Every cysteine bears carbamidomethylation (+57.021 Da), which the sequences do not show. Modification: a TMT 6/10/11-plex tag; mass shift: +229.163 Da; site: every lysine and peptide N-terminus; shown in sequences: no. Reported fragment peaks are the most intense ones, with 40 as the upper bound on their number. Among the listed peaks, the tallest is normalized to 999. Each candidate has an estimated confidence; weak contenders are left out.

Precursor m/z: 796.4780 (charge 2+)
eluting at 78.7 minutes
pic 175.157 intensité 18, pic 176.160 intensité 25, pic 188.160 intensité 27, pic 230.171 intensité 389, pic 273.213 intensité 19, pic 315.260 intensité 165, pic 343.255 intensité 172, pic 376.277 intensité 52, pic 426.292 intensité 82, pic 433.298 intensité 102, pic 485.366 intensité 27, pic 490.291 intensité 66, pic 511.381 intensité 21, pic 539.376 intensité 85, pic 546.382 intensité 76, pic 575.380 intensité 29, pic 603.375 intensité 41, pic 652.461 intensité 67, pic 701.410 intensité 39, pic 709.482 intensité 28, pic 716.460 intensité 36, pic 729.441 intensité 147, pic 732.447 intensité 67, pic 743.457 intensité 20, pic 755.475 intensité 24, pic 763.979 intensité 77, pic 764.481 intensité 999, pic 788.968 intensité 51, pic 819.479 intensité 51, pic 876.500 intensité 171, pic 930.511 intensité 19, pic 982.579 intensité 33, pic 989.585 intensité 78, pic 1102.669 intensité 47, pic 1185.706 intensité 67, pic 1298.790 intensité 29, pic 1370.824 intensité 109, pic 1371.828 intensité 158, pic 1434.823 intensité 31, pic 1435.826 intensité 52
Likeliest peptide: LM(ox)LLGSGELGK (0.99)
Mods: oxidation on M2; Elemental formula: C65[13C]8H128N14[15N]2O20S; Calculated mass: 1590.9421 Da; Precursor mass error: -0.4 ppm; Matched intensity: 77%; Bonds covered: 9 of 10; Organism: Synechococcus elongatus; Neutral mass: 1590.941 Da; Order not fixed by the main ion series: G7-E8
Ion assignments:
230.171: tag ion
315.260: a(1)
343.255: b(1)
376.277: y(1)
426.292: b(2)-64
433.298: y(2)
490.291: b(2)
539.376: b(3)-64
546.382: y(3)
575.380: a(3)
603.375: b(3)
652.461: b(4)-64
709.482: b(5)-64
716.460: b(4)
732.447: y(5)
755.475: b(5)-18
764.481: precursor-64^2
819.479: y(6)
876.500: y(7)
982.579: b(8)-64
989.585: y(8)
1102.669: y(9)
1185.706: y(10)-64

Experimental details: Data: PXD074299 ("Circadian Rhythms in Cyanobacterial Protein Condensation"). The sample derives from Synechococcus elongatus PCC 7942 = FACHB-805. Conditions of this sample: strain: PCC 7942; time: dusk; extract: insoluble pellet fraction. The digesting enzyme was trypsin. MS/MS on Orbitrap Fusion Lumos, fragmentation by HCD.